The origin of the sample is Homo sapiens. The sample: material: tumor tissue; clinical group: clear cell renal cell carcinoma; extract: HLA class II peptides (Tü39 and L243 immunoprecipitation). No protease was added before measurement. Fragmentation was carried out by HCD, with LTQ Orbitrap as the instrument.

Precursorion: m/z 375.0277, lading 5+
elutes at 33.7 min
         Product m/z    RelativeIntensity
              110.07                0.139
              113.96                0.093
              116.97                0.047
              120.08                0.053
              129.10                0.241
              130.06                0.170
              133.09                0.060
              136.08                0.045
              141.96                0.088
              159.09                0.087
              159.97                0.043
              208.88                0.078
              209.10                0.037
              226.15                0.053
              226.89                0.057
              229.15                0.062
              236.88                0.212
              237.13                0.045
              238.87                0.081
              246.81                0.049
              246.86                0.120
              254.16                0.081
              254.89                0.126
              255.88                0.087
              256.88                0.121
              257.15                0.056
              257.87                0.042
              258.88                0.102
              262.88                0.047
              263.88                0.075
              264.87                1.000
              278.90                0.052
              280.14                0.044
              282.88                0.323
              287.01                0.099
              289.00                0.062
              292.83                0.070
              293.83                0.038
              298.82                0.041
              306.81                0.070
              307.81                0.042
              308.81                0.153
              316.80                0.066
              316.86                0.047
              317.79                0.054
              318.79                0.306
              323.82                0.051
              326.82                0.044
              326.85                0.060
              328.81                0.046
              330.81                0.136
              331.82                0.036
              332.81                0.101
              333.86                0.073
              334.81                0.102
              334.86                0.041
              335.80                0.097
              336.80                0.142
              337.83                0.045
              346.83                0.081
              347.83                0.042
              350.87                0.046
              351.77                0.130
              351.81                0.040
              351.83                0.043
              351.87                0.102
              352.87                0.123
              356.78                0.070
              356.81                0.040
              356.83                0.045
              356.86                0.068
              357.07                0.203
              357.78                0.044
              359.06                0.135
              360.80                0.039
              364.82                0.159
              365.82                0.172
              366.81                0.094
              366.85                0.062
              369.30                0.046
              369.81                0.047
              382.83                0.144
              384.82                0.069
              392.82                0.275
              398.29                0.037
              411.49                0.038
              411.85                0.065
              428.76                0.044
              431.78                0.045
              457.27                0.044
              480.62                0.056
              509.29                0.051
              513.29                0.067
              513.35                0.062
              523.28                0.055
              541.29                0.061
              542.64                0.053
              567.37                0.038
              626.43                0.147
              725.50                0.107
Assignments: 229.15 (y(2) +PI) | 513.35 (y(4) +RK) | 626.43 (y(5) +L) | 725.50 (y(6) +V) | 431.78 (y(7)²⁺ +H) | 541.29 (b(4)) | 513.29 (a(4)) | 110.07 (imm. H) | 159.09 (imm. W)
Sequence: TPRWTPKAAHVLRKPI
Chance of being right: 0.90
Other contenders: n/a
Modifications: none
Molecular formula: C87H143N27O19
Mass error: -1.7 ppm
Matched intensity: 8%
Backbone bonds with an ion: 6 of 15
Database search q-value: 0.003
Protein match: Protein FAM234A (FAM234A, Q9H0X4)
Protein's organism: Homo sapiens
Neutral mass: 1870.102 Da